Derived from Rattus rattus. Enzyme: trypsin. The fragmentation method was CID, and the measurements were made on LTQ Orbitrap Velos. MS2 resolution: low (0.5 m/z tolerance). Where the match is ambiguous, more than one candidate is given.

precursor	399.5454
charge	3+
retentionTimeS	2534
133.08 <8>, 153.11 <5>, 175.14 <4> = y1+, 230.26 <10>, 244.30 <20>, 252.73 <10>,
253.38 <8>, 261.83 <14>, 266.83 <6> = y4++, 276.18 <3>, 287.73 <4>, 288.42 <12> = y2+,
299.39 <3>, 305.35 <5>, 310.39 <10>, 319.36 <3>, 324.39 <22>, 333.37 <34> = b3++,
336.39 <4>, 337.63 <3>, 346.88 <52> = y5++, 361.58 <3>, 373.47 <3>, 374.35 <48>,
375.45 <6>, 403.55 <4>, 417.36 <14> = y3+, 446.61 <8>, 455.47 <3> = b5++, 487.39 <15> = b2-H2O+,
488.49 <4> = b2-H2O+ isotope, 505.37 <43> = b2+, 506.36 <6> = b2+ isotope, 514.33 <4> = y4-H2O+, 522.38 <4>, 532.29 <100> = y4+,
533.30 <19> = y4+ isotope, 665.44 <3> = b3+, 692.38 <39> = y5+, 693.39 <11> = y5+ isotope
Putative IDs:
  [iTRAQ8plex]-SLC[Carbamidomethyl]DELR [firm]
Modified residues: an iTRAQ 8-plex tag on the N-terminus and carbamidomethylation on C3; Calculated monoisotopic mass: 1195.6174 Da; Measured neutral mass: 1195.614 Da; Residues whose order the peaks leave open: S1-L2